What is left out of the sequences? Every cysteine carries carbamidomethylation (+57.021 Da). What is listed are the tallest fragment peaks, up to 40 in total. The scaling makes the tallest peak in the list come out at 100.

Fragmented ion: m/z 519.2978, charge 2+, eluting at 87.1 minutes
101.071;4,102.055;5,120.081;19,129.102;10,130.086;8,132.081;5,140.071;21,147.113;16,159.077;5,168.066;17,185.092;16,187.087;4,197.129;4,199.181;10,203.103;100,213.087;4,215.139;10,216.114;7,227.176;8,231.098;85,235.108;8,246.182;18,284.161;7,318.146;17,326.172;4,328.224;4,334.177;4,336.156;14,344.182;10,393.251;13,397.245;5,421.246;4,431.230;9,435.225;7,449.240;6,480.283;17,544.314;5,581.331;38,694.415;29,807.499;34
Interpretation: TELLTSFVK [near certain]
Modifications: none | Molecular formula: C48H80N10O15 | Calculated monoisotopic mass: 1036.5805 Da | Intensity explained: 82% | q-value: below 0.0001 | Protein match: Pyruvate synthase (nifJ, D5RDA3) | Species: Fusobacterium nucleatum | Neutral mass: 1036.581 Da | Residues the ladder does not order: T1-E2
Peak annotations:
ion	m/z
imm E	102.055
imm F	120.081
y1-H2O	129.102
y1-NH3	130.086
y1	147.113
int LT-H2O	197.129
int LL-CO	199.181
a2	203.103
b2-H2O	213.087
int LT	215.139
int LL	227.176
b2	231.098
int SF	235.108
y2	246.182
int TSF-H2O	318.146
b3-H2O	326.172
int LLT	328.224
int SFV	334.177
int TSF	336.156
b3	344.182
y3	393.251
int TSFV	435.225
int LTSF	449.240
y4	480.283
y5	581.331
y6	694.415
y7	807.499

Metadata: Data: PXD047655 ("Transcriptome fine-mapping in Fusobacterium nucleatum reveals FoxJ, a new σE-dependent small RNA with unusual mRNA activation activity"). The sample analysed here came from Fusobacterium nucleatum subsp. nucleatum ATCC 23726. The sample: strain: ATCC 23726; material: cells; genome: NZ_CP028109.1. Digestion of the proteins employed trypsin. How were the spectra acquired? On Orbitrap Fusion, using HCD.